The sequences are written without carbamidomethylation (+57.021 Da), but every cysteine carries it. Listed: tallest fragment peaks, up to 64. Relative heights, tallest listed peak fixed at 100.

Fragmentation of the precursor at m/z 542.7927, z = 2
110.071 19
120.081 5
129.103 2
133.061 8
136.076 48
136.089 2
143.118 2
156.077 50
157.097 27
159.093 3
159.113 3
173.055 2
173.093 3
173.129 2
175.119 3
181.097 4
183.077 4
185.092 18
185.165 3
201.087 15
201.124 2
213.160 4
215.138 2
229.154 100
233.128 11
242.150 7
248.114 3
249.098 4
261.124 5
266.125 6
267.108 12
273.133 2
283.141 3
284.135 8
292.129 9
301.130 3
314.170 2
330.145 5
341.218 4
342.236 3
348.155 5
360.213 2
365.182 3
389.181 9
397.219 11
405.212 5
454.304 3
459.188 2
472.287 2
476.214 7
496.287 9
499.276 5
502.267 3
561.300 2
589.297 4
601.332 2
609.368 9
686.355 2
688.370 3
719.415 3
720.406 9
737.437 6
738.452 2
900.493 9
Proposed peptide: SPYQLVLQH
ID confidence: 99%
Alternative assignments: none in contention
PTMs: none | Formula: C50H77N13O14 | Precursor mass error: -0.4 ppm | Backbone bonds with an ion: 8 of 8 | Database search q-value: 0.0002 | Protein's organism: Homo sapiens | Observed mass: 1083.571 Da | Order not fixed by the main ion series: none
Ions assigned:
- immonium H, 110.071
- immonium Y, 136.076
- y1, 156.077
- a2, 157.097
- b2, 185.092
- LV-CO internal, 185.165
- LV internal, 213.160
- PY-CO internal, 233.128
- QL internal, 242.150
- PY internal, 261.124
- y2-H2O, 266.125
- y2-NH3, 267.108
- y2, 284.135
- YQ internal, 292.129
- b3-H2O, 330.145
- QLV internal, 341.218
- b3, 348.155
- PYQ internal, 389.181
- y3, 397.219
- YQL internal, 405.212
- QLVL internal, 454.304
- b4-NH3, 459.188
- b4, 476.214
- y4, 496.287
- y8++, 499.276
- PYQL internal, 502.267
- a5, 561.300
- b5, 589.297
- PYQLV internal, 601.332
- y5, 609.368
- b6, 688.370
- y6-NH3, 720.406
- y6, 737.437
- y7, 900.493

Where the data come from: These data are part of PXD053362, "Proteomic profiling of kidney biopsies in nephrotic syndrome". Biological source: Homo sapiens. The sample: material: laser-microdissected kidney biopsy tissue (FFPE); clinical group: idiopathic nephrotic syndrome. Enzyme used for proteolysis: trypsin. Note that the data were acquired on Orbitrap Exploris 480 with HCD fragmentation.